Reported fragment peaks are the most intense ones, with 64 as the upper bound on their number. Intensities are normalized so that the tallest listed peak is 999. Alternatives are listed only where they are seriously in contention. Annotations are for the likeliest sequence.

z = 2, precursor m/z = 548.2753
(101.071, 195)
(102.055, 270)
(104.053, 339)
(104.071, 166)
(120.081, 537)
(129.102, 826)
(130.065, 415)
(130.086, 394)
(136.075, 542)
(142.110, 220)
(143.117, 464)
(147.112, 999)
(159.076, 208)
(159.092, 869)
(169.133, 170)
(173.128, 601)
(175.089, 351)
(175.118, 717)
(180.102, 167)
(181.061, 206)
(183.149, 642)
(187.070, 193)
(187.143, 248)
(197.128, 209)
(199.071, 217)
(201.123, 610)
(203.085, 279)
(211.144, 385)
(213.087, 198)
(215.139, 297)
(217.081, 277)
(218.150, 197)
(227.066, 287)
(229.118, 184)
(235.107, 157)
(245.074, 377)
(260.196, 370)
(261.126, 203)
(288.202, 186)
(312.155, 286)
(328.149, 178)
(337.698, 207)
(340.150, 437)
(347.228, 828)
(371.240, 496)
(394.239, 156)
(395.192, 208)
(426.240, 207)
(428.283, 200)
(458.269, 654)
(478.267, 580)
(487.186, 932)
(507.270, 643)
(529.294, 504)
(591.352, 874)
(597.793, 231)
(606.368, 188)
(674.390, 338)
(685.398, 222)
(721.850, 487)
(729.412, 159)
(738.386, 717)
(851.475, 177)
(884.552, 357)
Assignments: y1 +K at 147.112, y2 +L at 260.196, y3 +S at 347.228, y4 +M at 478.267, y5 +L at 591.352, y6 +M[Oxidation] at 738.386, y7 +I at 851.475, y7++ at 426.240, b2 +ED at 245.074, y1-H2O at 129.102, y1-NH3 at 130.086, y6-CH4SO at 674.390, y7-CH4SO++ at 394.239, b2-H2O at 227.066, b3-H2O at 340.150, b4-H2O at 487.186, a1 at 102.055, a2 at 217.081, M immonium at 104.053
Peptide call: EDIM[Oxidation]LMSLK
Estimated confidence: secure
Modified residues: oxidation on M4; Elemental formula: C46H82N10O16S2; Calculated mass: 1094.5352 Da; Mass error: +0.8 ppm; Matched intensity: 38%; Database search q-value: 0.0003; Measured neutral mass: 1094.536 Da; Order taken from the database: E1-D2

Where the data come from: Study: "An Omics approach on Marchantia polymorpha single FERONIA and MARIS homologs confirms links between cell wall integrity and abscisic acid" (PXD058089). The sample is from Marchantia polymorpha. Experimental condition: run type: fraction series; material: thallus with rhizoids; pooled conditions: Tak-1, Tak-2, Mpfer-1, Mpmri-1; extract: strong cation exchange fractionation; fraction: SCX fraction 5. The proteins underwent trypsin digestion. Data were collected with HCD fragmentation on Q Exactive Plus.